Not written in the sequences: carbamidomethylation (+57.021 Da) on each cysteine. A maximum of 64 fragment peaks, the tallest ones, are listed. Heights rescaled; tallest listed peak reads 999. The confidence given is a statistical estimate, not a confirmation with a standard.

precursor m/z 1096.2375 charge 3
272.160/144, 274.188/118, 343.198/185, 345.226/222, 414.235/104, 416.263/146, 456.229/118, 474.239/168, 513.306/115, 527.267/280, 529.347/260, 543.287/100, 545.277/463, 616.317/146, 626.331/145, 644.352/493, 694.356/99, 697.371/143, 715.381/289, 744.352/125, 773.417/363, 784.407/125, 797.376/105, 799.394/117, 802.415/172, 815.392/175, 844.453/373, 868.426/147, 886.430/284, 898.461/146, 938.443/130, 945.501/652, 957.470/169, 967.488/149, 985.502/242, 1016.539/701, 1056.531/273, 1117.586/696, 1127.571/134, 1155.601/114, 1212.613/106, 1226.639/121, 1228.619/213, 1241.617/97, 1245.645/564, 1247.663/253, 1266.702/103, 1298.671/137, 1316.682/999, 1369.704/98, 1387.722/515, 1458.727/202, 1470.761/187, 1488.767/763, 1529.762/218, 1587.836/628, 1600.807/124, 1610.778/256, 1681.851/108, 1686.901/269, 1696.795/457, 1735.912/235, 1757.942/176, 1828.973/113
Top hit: TAVAMAVASGAQSLEAAAVVTAAQTATAEDLAAVR [0.99]
Formula: C138H236N40O50S | Calculated mass: 3285.6875 Da | Cleavages seen: 23 of 34 | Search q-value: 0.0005 | Protein match: Cytidine deaminase (SRIMR7_27515, A0ABY3Z811) | Protein positions: 62-96 | Precursor neutral mass: 3285.691 Da
Ions assigned: 274.188 y2; 345.226 y3; 416.263 y4; 529.347 y5; 773.417 y7; 844.453 y8; 945.501 y9; 1016.539 y10; 1117.586 y11; 1245.645 y12; 1316.682 y13; 1387.722 y14; 1488.767 y15; 1587.836 y16; 1686.901 y17; 1757.942 y18; 1828.973 y19; 272.160 b3; 343.198 b4; 474.239 b5; 545.277 b6; 715.381 b8; 802.415 b9; 1458.727 b16; 1529.762 b17; 1600.807 b18; 1228.619 y12-NH3; 1298.671 y13-H2O; 1470.761 y15-H2O; 456.229 b5-H2O; 527.267 b6-H2O; 626.331 b7-H2O; 697.371 b8-H2O; 784.407 b9-H2O; 1241.617 b14-NH3; 1681.851 b19-H2O

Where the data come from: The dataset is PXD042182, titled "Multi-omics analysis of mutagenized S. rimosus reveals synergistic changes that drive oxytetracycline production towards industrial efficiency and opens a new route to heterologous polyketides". The sample under study is from Streptomyces rimosus subsp. rimosus. Proteins were cut into peptides with trypsin. Mass spectrometer used: Q Exactive HF. The peak lists were processed by MaxQuant, which moves fragments of known charge to their 1+ m/z.